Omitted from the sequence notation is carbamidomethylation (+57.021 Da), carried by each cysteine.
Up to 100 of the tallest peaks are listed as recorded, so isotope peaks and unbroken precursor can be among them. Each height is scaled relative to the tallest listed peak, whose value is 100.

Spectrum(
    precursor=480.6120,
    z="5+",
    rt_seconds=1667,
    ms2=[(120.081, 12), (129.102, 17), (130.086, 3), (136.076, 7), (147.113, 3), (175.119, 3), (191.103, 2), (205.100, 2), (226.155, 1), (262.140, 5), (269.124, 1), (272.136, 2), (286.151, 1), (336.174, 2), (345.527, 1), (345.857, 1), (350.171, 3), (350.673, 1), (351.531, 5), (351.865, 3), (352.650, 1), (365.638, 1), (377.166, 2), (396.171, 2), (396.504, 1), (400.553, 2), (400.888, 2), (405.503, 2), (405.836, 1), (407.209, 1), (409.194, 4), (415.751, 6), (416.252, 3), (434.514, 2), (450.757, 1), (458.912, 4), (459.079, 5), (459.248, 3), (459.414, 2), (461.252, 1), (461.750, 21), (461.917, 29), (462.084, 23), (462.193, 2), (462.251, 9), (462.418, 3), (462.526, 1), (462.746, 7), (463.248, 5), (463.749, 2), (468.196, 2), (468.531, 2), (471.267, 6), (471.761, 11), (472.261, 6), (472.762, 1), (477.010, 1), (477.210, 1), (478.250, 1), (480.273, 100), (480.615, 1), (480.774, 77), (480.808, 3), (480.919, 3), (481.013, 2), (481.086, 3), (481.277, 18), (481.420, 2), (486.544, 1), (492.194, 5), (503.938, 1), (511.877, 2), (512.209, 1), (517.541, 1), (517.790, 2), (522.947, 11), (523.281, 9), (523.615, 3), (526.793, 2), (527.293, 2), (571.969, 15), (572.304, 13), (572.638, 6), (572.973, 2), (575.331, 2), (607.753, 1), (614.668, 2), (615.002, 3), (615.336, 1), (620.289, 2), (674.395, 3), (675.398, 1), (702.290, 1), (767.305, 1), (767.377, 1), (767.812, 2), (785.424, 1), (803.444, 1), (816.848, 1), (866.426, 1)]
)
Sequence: DRHYCGKCHSTMVFKDDDK
Confidence: almost certain, 99%
Modifications: only the fixed ones | Theoretical neutral mass: 2398.0253 Da | Precursor mass error: -0.7 ppm | Matched intensity: 15% | Cleavages seen: 12 of 18 | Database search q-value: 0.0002
Fragment matches: 147.113 y1, 262.140 y2, 377.166 y3, 492.194 y4, 620.289 y5, 866.426 y7, 272.136 b2, 409.194 b3, 205.100 b3 2+, 607.753 b9 2+, 405.503 b9 3+, 434.514 b10 3+, 468.196 b11 3+, 767.305 b12 2+, 511.877 b12 3+, 816.848 b13 2+, 129.102 y1-H2O, 130.086 y1-NH3, 477.010 precursor-H2O 5+, 477.210 precursor-NH3 5+, 480.615 precursor 5+, 120.081 imm. F, 136.076 imm. Y, 405.836 b9 3+ isotope, 468.531 b11 3+ isotope, 512.209 b12 3+ isotope, 767.812 b12 2+ isotope

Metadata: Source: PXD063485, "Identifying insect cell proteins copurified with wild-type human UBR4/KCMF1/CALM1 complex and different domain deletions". The sample under study is from Trichoplusia ni. Recorded for this sample: strain: High Five cells; material: purified recombinant human UBR4/KCMF1/CALM1 complex with copurified insect proteins; extract: HisTrap affinity and size-exclusion purification. Proteolytic enzyme: Asp-N. Measured on Orbitrap Exploris 480 (HCD).